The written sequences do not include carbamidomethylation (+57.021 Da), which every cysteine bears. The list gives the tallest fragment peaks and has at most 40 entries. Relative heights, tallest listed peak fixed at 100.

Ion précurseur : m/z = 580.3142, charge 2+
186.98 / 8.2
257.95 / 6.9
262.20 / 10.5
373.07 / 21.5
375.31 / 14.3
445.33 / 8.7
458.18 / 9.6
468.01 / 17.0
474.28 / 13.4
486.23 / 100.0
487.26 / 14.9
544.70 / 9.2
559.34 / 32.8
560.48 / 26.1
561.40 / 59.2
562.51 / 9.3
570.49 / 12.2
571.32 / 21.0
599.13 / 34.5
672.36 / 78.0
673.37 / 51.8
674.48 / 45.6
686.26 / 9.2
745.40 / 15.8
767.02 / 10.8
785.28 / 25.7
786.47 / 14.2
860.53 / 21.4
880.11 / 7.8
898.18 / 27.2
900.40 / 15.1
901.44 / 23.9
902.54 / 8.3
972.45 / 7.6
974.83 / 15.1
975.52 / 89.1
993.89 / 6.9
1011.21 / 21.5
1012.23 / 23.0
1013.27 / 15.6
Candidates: {"ALDDALSVLDK": "99%"}
Molecular formula: C50H86N12O19; Mass error: +0.5 ppm; Explained intensity: 47%; Backbone bonds with an ion: 8 of 10; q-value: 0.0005; Protein match: T-complex protein 1 subunit gamma (Os02g0247200, A0A0P0VH36); Location: 129-139; Organism: Oryza sativa; Order not fixed by the main ion series: A1-L2, D10-K11
Peak labels:
| m/z | ion |
|---|---|
| 262.20 | y2 |
| 375.31 | y3 |
| 474.28 | y4 |
| 561.40 | y5 |
| 745.40 | y7 |
| 860.53 | y8 |
| 975.52 | y9 |
| 486.23 | b5 |
| 599.13 | b6 |
| 686.26 | b7 |
| 785.28 | b8 |
| 571.32 | p-H2O^2 |
| 487.26 | b5+i |
| 562.51 | y5+i |
| 786.47 | b8+i |

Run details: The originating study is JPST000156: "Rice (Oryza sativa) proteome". Species sampled: Oryza sativa. Recorded for this sample: material: undifferentiated cultured cells; extract: tryptic digest; fraction: SCX fraction 2. The protein sample was treated with trypsin for digestion. The measurements were made on LTQ Orbitrap. Low-resolution MS/MS; allow 0.5 m/z on fragment masses.